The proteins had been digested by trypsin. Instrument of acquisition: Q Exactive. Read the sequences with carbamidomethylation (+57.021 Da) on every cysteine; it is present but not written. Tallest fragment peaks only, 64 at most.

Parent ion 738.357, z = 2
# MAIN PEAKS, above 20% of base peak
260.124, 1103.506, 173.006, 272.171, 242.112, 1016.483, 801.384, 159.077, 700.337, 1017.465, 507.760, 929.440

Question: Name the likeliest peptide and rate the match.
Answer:
1. SATISSQTGNEQPR	99%

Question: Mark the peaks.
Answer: b2+ 159.077 | b3-H2O+ 242.112 | b3+ 260.124 | y2+ 272.171 | y6+ 700.337 | y7+ 801.384 | y8+ 929.440 | y9+ 1016.483 | y10+ 1103.506

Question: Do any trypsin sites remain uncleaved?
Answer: There are none.